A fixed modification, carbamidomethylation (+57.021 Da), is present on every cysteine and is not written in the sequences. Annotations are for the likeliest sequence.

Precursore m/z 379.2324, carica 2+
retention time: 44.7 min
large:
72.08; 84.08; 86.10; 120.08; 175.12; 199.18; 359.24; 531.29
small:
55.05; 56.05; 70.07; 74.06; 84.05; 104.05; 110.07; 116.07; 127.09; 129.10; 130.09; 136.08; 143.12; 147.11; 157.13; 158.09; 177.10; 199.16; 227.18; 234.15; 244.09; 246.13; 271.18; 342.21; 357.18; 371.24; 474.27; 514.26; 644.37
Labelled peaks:
* 175.12 = y1 +R
* 359.24 = y3 +AL
* 474.27 = y4 +D
* 531.29 = y5 +G
* 644.37 = y6 +L
* 227.18 = b2 +LL
* 158.09 = y1-NH3
* 271.18 = y2-NH3
* 342.21 = y3-NH3
* 514.26 = y5-NH3
* 199.18 = a2
* 244.09 = GDA internal
* 357.18 = LGDA internal
* 86.10 = Imm-L/I
Possible sequences:
#1 LLGDALR	99%
Mods: none
Elemental formula: C33H60N10O10
Precursor error: +1.1 ppm
Cleavages seen: 5 of 6
Source protein: Signal transducer and activator of transcription (DPMN_153371, A0A9D4FPU1)
Location: 558-564
Species: Dreissena polymorpha
Precursor neutral mass: 756.450 Da

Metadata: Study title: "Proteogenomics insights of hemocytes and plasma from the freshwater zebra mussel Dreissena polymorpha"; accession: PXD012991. Material from Dreissena polymorpha was analysed. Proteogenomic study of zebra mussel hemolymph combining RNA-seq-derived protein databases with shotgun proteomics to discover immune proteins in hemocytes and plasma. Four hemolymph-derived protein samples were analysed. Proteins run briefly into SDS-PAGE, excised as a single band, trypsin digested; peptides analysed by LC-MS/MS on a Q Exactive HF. The digest was prepared with trypsin.